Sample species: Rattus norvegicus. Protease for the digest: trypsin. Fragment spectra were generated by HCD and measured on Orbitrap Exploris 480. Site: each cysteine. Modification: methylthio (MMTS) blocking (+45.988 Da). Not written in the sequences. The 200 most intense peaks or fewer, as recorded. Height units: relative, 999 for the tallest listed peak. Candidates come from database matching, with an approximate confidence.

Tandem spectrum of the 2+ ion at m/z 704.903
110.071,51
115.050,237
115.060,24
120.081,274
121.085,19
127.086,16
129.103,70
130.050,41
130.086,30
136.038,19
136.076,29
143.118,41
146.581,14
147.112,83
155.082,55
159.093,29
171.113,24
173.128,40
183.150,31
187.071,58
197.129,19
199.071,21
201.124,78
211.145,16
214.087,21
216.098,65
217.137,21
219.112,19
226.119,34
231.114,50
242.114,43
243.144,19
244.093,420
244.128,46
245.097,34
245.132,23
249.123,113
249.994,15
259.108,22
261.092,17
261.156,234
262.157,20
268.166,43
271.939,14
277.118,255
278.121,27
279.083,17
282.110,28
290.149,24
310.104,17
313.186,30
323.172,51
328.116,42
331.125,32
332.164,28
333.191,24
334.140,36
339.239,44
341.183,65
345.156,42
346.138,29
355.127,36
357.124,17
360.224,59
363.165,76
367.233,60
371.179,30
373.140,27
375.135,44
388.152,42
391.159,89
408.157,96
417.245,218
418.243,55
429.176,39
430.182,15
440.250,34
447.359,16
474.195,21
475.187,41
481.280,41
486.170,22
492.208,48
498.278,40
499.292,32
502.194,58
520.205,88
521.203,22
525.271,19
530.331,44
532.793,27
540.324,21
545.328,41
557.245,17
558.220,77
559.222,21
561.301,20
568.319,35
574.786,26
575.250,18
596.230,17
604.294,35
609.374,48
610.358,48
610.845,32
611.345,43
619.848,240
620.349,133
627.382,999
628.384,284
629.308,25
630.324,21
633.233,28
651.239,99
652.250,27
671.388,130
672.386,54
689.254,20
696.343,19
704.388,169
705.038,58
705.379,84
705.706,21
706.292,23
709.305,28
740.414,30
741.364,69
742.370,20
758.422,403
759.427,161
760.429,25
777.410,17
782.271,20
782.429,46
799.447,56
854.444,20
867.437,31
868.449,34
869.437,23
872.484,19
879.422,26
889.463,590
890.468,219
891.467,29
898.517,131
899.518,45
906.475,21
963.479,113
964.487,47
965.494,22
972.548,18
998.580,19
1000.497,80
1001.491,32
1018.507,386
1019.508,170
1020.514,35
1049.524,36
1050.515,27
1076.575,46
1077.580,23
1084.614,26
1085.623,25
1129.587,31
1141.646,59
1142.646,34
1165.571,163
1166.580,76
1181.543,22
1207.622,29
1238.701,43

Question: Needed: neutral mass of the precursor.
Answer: Using (m/z − 1.00728) × 2, the mass is 1407.791 Da.

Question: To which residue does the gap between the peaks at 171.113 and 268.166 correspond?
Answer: The residue matching the gap of 97.053 is proline (P), residue mass 97.053.

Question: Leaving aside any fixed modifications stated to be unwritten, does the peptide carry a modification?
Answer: No, nothing to report.

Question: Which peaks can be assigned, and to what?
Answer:
mz,ion
129.10,y1-H2O+
130.09,y1-NH3+
143.12,a2+
147.11,y1+
159.09,Imm-W
171.11,b2+
226.12,internal-PAG
242.11,internal-PGS
244.13,internal-GSV
268.17,b3+
333.19,y2+
341.18,internal-PGSV
440.25,internal-PGSVV
499.29,y9++
610.36,b7+
610.85,y12-H2O++
611.35,y12-NH3++
619.85,y12++
620.35,y12++ isotope
671.39,y6+
672.39,y6+ isotope
782.43,y7-NH3+
799.45,y7+
898.52,y8+
899.52,y8+ isotope
1084.61,y10+
1085.62,y10+ isotope
1141.65,y11+
1142.65,y11+ isotope
1238.70,y12+

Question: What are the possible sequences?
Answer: GLPGSVVQPAGIWK
Confidence: high, 99%
Probable co-eluting peptide: GGEFEMMPLGVNK/2 at m/z 704.83, with b2+ 115.05, b3+ 244.09, y2+ 261.16, y3+ 360.22, b4+ 391.16, y4+ 417.25, b5+ 520.21, y5+ 530.33, y6+ 627.38, y7+ 758.42, y8+ 889.46, y9+ 1018.51, y10+ 1165.57